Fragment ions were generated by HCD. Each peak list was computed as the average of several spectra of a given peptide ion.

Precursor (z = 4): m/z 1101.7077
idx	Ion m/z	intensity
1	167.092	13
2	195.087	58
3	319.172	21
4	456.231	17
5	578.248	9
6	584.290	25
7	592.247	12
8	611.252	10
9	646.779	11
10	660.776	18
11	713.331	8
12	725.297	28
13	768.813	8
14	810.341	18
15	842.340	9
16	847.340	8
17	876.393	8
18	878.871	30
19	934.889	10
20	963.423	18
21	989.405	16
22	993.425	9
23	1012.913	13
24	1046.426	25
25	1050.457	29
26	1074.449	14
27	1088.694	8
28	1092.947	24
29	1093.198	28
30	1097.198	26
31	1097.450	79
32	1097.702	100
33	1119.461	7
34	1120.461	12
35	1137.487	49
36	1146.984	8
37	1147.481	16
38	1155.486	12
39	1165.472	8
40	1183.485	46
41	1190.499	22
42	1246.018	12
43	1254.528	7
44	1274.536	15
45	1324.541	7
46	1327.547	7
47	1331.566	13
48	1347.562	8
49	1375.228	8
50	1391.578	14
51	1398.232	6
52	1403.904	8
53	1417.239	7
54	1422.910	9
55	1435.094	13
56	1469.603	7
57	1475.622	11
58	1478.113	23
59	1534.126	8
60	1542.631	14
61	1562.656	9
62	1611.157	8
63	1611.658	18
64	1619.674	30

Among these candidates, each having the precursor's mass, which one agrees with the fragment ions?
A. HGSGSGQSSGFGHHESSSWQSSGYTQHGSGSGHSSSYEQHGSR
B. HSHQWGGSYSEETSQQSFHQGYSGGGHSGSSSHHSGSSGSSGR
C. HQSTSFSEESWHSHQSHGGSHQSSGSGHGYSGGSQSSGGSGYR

Answer: A (HGSGSGQSSGFGHHESSSWQSSGYTQHGSGSGHSSSYEQHGSR). The matched b and y ions number 37 for A, 3 for B and 3 for C.

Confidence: 0.99
Marked peaks:
1097.702 → p-NH3++++ M+1
1097.450 → p-NH3++++
195.087 → b2
1137.487 → y10
1183.485 → b13
878.871 → y17++
1619.674 → y16
1050.457 → y9
725.297 → b15++
1097.198 → p-H2O++++
584.290 → y5
1046.426 → b12
1478.113 → y28++
1190.499 → y23++
319.172 → y3
810.341 → y16++
963.423 → y8
660.776 → b14++
1611.658 → y30++ M+1
456.231 → y4
1147.481 → y22++ M+1
989.405 → b11
1542.631 → y29++
1074.449 → y30+++
1331.566 → y12
167.092 → a2
1012.913 → b20++
592.247 → b13++
1120.461 → y10-NH3
1246.018 → y24-NH3++
1155.486 → a13
1475.622 → y14
611.252 → b7
1422.910 → y42+++
993.425 → y19++
1562.656 → y15
842.340 → b10
1347.562 → y25++
1403.904 → y41+++
1534.126 → y29-NH3++
876.393 → y7
1146.984 → y22++
1611.157 → y30++
713.331 → y6
768.813 → b16++
1165.472 → b13-H2O
1469.603 → y28-NH3++
1324.541 → b26++
1254.528 → y24++